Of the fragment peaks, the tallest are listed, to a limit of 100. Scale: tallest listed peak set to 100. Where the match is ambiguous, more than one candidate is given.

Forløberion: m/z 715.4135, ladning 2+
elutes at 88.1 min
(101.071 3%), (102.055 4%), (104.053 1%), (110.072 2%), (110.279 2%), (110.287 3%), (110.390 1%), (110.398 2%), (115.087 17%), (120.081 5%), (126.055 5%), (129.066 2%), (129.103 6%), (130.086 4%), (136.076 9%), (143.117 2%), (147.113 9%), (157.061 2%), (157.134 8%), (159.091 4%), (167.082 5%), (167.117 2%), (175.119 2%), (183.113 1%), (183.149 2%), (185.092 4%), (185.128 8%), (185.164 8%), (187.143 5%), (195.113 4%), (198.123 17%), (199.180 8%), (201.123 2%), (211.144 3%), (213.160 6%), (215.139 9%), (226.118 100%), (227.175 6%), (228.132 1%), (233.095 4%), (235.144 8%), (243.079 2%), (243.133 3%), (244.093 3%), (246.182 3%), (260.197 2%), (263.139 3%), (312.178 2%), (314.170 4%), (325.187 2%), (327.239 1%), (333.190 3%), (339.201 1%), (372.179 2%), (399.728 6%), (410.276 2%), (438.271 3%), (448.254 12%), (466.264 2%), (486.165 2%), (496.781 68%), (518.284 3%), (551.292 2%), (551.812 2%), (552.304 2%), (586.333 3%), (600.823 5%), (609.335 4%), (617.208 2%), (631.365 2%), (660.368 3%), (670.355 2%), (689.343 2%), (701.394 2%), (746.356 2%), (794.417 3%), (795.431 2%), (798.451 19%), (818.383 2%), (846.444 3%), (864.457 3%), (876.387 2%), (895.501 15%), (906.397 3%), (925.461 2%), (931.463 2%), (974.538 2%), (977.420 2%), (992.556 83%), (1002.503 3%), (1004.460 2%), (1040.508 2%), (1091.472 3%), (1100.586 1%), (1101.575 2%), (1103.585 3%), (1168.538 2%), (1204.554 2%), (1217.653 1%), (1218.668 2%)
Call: VLPQPPPPSLAWK, 0.99
Calculated mass: 1428.8129 Da; Mass error: -0.3 ppm; Intensity explained: 69%; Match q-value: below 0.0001; Source protein: Cyclic nucleotide-gated channel beta-1 (Cngb1, E1AZ71); Measured neutral mass: 1428.812 Da
Ion assignments: {"Q immonium": 101.071, "y1-H2O": 129.103, "y1-NH3": 130.086, "y1": 147.113, "internal LA-CO": 157.134, "W immonium": 159.091, "internal PS-H2O": 167.082, "internal PP-CO": 167.117, "internal SL-H2O": 183.113, "internal LP-CO": 183.149, "internal PS": 185.092, "internal LA": 185.128, "a2": 185.164, "internal PP": 195.113, "internal PQ-CO": 198.123, "internal SL": 201.123, "internal LP": 211.144, "b2": 213.160, "internal PQ": 226.118, "y2": 333.190, "internal LPQ": 339.201, "y7^2": 399.728, "a4": 410.276, "b4": 438.271, "y8^2": 448.254, "internal PPSLA": 466.264, "y9^2": 496.781, "y5-H2O": 586.333, "y11-NH3^2": 600.823, "y11^2": 609.335, "y6": 701.394, "y7": 798.451, "y8": 895.501, "y9-H2O": 974.538, "y9": 992.556, "y10-NH3": 1103.585}

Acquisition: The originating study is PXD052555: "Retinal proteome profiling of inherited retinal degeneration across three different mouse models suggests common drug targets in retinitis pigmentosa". The material is from Mus musculus. Recorded for this sample: material: retina; genotype: wild type; health: healthy; time: postnatal day 38; setting: dark rearing to postnatal day 28, then cyclic light rearing for 9 days; sex: female. Peptides were generated by digestion with trypsin. The mass spectrometer used was Q Exactive, with HCD as the fragmentation method.